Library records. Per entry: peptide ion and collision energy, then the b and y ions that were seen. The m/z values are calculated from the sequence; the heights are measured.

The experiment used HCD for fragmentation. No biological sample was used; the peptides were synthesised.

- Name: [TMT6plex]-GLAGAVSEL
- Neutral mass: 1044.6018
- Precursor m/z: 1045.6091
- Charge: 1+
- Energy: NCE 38
Mass       Abund      assignment
287.192    0.44       b1
348.177    0.01       y3
400.276    0.65       b2
471.313    0.47       b3
528.334    0.79       b4
599.371    1.00       b5
698.440    0.30       b6
785.472    0.14       b7
914.514    0.07       b8
//

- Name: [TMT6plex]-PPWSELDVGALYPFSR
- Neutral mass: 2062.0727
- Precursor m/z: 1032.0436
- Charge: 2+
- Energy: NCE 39
Mass       Abund      assignment
175.119    0.39       y1
262.151    0.08       y2
327.223    0.16       b1
506.272    0.45       y4
610.355    0.18       b3
669.336    0.16       y5
697.387    0.13       b4
782.420    0.08       y6
826.430    0.24       b5
853.457    0.05       y7
910.478    0.18       y8
939.514    0.08       b6
1009.547   1.00       y9
1054.541   0.53       b7
1124.573   0.11       y10
1153.609   0.08       b8
1210.631   0.11       b9
1237.658   0.13       y11
1281.668   0.16       b10
1366.700   0.05       y12
1394.752   0.08       b11
1453.732   0.08       y13
1557.815   0.05       b12
1736.864   0.11       y15
//

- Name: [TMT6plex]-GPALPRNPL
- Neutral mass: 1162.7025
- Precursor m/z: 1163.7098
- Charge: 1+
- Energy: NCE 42
Mass       Abund      assignment
229.155    0.07       y2
287.192    0.29       b1
343.198    0.02       y3
384.244    0.15       b2
455.282    1.00       b3
499.299    0.02       y4
568.366    0.66       b4
596.352    0.11       y5
709.436    0.02       y6
821.519    0.07       b6
935.562    0.03       b7
//

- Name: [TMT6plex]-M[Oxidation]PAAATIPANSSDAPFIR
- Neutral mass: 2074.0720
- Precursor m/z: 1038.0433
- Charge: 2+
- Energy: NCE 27
Mass       Abund      assignment
175.119    0.13       y1
288.203    0.02       y2
377.206    0.95       b1
474.258    0.02       b2
532.324    0.11       y4
545.295    0.08       b3
603.361    1.00       y5
616.333    0.15       b4
687.370    0.12       b5
718.388    0.01       y6
788.417    0.13       b6
805.420    0.02       y7
849.944    0.10       y17++
892.452    0.02       y8
901.501    0.34       b7
998.554    0.03       b8
1069.591   0.02       b9
1077.532   0.01       y10
1174.585   0.47       y11
1287.669   0.05       y12
1388.717   0.08       y13
1459.754   0.07       y14
1472.725   0.13       b13
1530.791   0.03       y15
1543.762   0.01       b14
1601.828   0.01       y16
1698.881   0.18       y17
//

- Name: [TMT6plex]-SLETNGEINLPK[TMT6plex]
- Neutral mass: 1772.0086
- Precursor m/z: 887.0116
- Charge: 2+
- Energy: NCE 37
Mass       Abund      assignment
317.202    0.23       b1
376.276    0.14       y1
430.286    0.15       b2
473.328    1.00       y2
559.329    0.27       b3
586.413    0.11       y3
660.377    0.11       b4
700.456    0.12       y4
774.419    0.10       b5
813.540    0.06       y5
831.441    0.09       b6
960.484    0.34       b7
999.604    0.04       y7
1073.568   0.12       b8
1113.646   0.03       y8
1187.611   0.26       b9
1214.694   0.03       y9
1300.695   0.10       b10
1343.737   0.02       y10
1456.821   0.01       y11
//

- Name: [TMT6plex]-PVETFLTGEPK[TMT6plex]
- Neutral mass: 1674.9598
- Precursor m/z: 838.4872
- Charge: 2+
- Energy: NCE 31
Mass       Abund      assignment
327.223    0.01       b1
376.276    0.04       y1
426.291    0.13       b2
473.328    1.00       y2
555.334    0.27       b3
602.371    0.06       y3
656.382    0.17       b4
659.393    0.22       y4
760.440    0.34       y5
803.450    0.24       b5
873.524    0.20       y6
916.534    0.32       b6
1017.582   0.21       b7
1020.593   0.17       y7
1074.603   0.09       b8
1121.640   0.22       y8
1203.646   0.80       b9
1250.683   0.16       y9
1300.699   0.02       b10
1349.751   0.06       y10
//

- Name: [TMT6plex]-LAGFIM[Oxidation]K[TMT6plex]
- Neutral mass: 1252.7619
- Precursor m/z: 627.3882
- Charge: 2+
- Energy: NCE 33
Mass       Abund      assignment
343.254    1.00       b1
376.276    0.44       y1
414.291    0.62       b2
471.313    0.24       b3
523.311    0.16       y2
618.381    0.48       b4
636.395    0.13       y3
731.465    0.25       b5
783.464    0.06       y4
840.485    0.16       y5
878.501    0.06       b6
911.522    0.25       y6
//